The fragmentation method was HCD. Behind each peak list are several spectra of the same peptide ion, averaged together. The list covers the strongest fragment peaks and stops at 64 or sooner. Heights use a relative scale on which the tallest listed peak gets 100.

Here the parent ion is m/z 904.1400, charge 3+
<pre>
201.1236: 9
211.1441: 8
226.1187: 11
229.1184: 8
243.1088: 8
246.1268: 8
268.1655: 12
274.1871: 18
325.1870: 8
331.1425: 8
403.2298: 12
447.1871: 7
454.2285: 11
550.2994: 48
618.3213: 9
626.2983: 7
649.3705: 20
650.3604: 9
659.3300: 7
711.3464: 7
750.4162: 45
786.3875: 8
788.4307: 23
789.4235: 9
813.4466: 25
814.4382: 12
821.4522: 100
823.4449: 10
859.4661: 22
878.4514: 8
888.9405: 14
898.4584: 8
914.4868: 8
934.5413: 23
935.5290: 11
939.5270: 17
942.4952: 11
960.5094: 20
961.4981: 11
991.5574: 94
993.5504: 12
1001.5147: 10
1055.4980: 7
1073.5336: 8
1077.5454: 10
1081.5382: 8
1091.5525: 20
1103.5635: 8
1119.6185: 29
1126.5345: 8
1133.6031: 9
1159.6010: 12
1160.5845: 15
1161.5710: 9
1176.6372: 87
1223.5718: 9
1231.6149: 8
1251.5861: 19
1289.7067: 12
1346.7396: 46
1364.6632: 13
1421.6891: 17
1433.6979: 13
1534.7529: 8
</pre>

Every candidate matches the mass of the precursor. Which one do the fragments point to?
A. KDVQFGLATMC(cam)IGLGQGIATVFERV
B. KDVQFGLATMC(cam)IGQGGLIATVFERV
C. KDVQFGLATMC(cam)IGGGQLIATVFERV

It is A, KDVQFGLATMC(cam)IGLGQGIATVFERV. The number of matched b and y ions is 24 for A, 21 for B and 21 for C.

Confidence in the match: 99%
Peak annotations:
int. TV	201.1236
b2-H2O	226.1187
int. GQG	243.1088
y2	274.1871
y5²⁺	325.1870
int. C(cam)IG	331.1425
y3	403.2298
b4-NH3	454.2285
y4	550.2994
b5	618.3213
b11²⁺	626.2983
y5	649.3705
b13²⁺	711.3464
y6	750.4162
b7	788.4307
b7 13C	789.4235
y7	821.4522
b8	859.4661
b17²⁺	888.9405
p-NH3³⁺	898.4584
y8	934.5413
y8 13C	935.5290
b9-H2O	942.4952
b9	960.5094
b9 13C	961.4981
y9	991.5574
b10-H2O	1073.5336
b10	1091.5525
y10	1119.6185
y11-NH3	1159.6010
y11	1176.6372
b11	1251.5861
y12	1289.7067
y13	1346.7396
b12	1364.6632
b13	1421.6891